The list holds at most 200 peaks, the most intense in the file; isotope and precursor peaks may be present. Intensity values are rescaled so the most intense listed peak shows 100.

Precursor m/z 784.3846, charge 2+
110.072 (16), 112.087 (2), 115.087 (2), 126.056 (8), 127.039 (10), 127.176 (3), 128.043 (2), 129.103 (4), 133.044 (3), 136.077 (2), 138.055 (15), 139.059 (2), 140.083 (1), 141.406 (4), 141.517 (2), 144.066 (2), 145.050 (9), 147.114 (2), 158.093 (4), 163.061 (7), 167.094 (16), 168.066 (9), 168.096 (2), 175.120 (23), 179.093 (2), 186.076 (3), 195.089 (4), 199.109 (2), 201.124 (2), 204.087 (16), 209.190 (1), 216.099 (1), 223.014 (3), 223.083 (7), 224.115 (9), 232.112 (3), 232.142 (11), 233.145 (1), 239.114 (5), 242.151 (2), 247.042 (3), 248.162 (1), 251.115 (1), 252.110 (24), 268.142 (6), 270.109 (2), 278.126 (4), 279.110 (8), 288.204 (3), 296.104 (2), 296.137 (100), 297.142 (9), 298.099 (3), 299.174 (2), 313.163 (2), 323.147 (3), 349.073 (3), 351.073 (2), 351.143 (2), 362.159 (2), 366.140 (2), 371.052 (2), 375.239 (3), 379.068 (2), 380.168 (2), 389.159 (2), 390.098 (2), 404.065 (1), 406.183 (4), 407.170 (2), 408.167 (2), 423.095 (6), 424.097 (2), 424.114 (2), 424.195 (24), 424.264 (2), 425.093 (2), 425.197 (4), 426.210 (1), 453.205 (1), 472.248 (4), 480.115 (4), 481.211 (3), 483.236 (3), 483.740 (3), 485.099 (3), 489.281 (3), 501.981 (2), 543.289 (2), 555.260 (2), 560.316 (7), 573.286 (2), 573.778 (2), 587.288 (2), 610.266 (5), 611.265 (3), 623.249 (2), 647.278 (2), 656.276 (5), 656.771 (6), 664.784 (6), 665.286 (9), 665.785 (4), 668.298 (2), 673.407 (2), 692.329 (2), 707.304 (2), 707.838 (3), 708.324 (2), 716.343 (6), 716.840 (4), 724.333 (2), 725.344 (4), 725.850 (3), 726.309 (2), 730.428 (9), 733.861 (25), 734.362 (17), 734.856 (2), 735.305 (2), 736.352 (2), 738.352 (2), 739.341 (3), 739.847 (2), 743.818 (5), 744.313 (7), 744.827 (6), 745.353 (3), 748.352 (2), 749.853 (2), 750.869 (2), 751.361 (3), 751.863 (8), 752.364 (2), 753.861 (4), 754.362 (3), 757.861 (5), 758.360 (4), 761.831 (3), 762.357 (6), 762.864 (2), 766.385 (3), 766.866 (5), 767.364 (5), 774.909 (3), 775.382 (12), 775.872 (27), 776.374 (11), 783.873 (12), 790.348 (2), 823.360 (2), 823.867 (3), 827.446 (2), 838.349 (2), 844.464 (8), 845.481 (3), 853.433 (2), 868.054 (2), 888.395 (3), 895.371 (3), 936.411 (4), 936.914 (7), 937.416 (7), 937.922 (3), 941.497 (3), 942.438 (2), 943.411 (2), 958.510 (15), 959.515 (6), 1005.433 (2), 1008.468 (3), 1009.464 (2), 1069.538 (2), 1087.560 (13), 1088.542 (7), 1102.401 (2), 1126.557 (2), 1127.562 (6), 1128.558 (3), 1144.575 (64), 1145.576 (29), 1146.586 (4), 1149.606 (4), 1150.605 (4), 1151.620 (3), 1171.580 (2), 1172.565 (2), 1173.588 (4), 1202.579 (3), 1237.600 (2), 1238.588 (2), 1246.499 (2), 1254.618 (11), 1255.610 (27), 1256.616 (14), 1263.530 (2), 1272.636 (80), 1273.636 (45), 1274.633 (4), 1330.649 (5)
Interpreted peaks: 110.072 -> imm(H), 112.087 -> imm(R-NH3), 158.093 -> y1-NH3, 175.120 -> y1, 201.124 -> SI internal, 242.151 -> GLA internal, 268.142 -> a2, 278.126 -> b2-H2O, 288.204 -> y2, 296.137 -> b2, 297.142 -> b2 13C, 299.174 -> LAN internal, 323.147 -> H[Carbamidomethyl]Q internal, 375.239 -> y3, 380.168 -> H[Carbamidomethyl]QG internal, 406.183 -> b3-H2O, 407.170 -> b3-NH3, 424.195 -> b3, 425.197 -> b3 13C, 472.248 -> y4-NH3, 481.211 -> b4, 489.281 -> y4, 543.289 -> y5-NH3, 560.316 -> y5, 610.266 -> b5, 611.265 -> b5 13C, 673.407 -> y6, 725.344 -> y13-NH3²⁺, 725.850 -> y13-NH3²⁺ 13C, 730.428 -> y7, 733.861 -> y13²⁺, 734.362 -> y13²⁺ 13C, 775.382 -> prec-H2O²⁺, 775.872 -> prec-NH3²⁺, 776.374 -> prec-NH3²⁺ 13C, 827.446 -> y8-NH3, 838.349 -> b7, 844.464 -> y8, 895.371 -> b8, 958.510 -> y9, 959.515 -> y9 13C, 1069.538 -> y10-H2O, 1087.560 -> y10, 1126.557 -> y11-H2O, 1127.562 -> y11-NH3, 1128.558 -> y11-NH3 13C, 1144.575 -> y11, 1145.576 -> y11 13C, 1146.586 -> y11 13C2, 1254.618 -> y12-H2O, 1255.610 -> y12-NH3, 1256.616 -> y12-NH3 13C, 1263.530 -> b12-NH3, 1272.636 -> y12, 1273.636 -> y12 13C, 1274.633 -> y12 13C2
Leading candidate: TH[Carbamidomethyl]QGENNGLANSIR, moderate, 75%
Observed mass: 1566.755 Da

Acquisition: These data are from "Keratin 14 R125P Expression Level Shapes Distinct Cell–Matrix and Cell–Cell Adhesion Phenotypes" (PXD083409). The sample is from Homo sapiens. The sample: material: integrin adhesion complexes from keratinocytes; time: 72 h culture; extract: DTBP-crosslinked integrin adhesion complex isolation, in-gel trypsin digestion. Protease for the digest: trypsin. Instrument of acquisition: Q Exactive HF.